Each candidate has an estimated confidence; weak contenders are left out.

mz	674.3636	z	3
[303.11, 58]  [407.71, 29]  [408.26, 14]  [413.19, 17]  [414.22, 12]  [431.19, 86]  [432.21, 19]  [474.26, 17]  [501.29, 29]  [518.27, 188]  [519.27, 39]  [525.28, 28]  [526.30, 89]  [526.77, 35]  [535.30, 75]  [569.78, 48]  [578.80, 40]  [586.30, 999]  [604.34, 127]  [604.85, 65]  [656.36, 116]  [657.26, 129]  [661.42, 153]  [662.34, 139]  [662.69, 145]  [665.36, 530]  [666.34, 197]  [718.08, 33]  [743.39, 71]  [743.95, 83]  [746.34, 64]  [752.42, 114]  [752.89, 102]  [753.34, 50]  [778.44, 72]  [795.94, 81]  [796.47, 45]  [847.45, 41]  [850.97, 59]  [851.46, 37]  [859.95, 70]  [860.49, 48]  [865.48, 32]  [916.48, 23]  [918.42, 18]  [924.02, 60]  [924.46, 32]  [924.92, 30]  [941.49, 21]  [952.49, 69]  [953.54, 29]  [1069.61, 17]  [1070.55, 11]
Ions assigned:
y2 303.11
y3 431.19
y4 518.27
y5 665.36
y6 778.44
y7 865.48
y8 952.49
b10 1069.61
b10²⁺ 535.30
b11²⁺ 578.80
b14²⁺ 752.42
b15²⁺ 795.94
b16²⁺ 859.95
b17²⁺ 924.02
y4-NH3 501.29
y7-H2O 847.45
b10-H2O²⁺ 526.30
b11-H2O²⁺ 569.78
b14-H2O²⁺ 743.39
b16-H2O²⁺ 850.97
a5 586.30
y3 13C 432.21
y4 13C 519.27
y5 13C 666.34
y8 13C 953.54
b10 13C 1070.55
Best hit: ENLRTGLATLSSLFSQQR
Probability: 90%
Elemental formula: C86H145N27O29 | Calculated monoisotopic mass: 2020.0702 Da | Precursor mass error: -0.6 ppm | Matched intensity: 66% | Bonds covered: 8 of 17 | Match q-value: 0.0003 | From protein: Stringent starvation protein A (BAE27_07705, A0A1E7YVZ5)

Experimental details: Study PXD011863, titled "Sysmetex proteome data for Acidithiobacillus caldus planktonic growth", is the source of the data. Taxon: Acidithiobacillus caldus. Recorded for this sample: material: planktonic cells. Proteolysis was carried out with trypsin. MS used: LTQ Orbitrap Elite. Low-resolution MS/MS; allow 0.5 m/z on fragment masses.